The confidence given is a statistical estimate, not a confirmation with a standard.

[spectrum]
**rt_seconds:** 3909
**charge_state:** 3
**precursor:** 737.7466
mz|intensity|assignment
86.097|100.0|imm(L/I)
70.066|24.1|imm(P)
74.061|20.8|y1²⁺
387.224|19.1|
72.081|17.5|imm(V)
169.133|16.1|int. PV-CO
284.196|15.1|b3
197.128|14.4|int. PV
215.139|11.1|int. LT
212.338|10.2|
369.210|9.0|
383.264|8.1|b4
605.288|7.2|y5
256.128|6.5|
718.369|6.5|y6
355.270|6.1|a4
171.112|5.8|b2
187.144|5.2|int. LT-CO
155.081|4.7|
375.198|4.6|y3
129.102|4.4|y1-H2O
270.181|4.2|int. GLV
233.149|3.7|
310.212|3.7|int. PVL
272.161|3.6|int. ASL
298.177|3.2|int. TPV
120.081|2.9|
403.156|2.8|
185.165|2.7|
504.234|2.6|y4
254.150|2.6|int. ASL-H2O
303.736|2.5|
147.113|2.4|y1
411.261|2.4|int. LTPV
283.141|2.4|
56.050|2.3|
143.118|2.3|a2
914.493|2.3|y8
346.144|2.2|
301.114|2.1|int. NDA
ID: LGLVVNDASLTLTPVLTENNK
How sure: 0.90
Other contenders: none found
Monoisotopic mass: 2210.2158 Da
Precursor error: +1.0 ppm
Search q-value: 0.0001
Taxon: Fructobacillus tropaeoli
Observed mass: 2210.218 Da
Order taken from the database: L1-G2, V5-T13, P14-V15

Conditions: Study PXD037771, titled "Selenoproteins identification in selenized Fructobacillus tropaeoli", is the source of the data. The material is from Fructobacillus tropaeoli. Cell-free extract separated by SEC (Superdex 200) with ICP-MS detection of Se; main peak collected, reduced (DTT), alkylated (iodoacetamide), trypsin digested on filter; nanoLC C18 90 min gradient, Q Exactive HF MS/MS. Sample details: strain: CRL 2034; material: cell-free extract; medium: MRSf; time: 24 h growth; extract: size-exclusion chromatography selenium peak fraction, trypsin digest. Digestion enzyme: trypsin. The fragmentation method was HCD, and the measurements were made on Q Exactive HF.